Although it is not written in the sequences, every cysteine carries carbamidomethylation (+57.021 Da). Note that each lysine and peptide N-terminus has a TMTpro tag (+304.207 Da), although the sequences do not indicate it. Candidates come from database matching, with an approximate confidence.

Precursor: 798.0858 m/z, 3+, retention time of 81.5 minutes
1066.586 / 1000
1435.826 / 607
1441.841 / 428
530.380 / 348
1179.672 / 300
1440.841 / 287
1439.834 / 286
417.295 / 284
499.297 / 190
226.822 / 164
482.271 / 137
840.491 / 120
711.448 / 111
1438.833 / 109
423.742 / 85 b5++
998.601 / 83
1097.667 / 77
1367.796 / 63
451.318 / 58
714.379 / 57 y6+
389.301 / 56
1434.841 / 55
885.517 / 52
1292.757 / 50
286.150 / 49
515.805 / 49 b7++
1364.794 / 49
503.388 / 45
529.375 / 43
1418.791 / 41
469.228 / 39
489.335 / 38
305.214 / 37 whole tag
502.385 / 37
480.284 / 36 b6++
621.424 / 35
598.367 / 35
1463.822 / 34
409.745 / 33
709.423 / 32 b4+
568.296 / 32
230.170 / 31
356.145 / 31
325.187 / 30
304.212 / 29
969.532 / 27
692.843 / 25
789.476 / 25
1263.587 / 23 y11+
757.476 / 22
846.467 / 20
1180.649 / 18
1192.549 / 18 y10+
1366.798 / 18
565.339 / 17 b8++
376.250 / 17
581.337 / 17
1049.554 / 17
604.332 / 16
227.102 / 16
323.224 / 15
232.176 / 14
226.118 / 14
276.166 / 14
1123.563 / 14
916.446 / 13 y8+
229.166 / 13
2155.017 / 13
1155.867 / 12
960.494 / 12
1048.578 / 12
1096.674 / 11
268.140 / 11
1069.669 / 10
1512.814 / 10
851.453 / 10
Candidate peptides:
1. FIGSHLAVAFESDPEAEIR	probable
PTMs: only the fixed ones
Calculated mass: 2391.2395 Da
Mass error: -1.6 ppm
Matched intensity: 6%
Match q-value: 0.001
Order not shown by the fragments: F1-S4, F10-E11, S12-D13, P14-R19
Probably mixed in: LIPEELVPVQR (2+, m/z 798.98): y4+ 499.297, y5+ 598.367, y6+ 711.448, b4+ 757.476, y7+ 840.491, y8+ 969.532, y9+ 1066.586, y10+ 1179.672

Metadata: The peptides result from digestion with trypsin. The measurements were made on Orbitrap Fusion Lumos.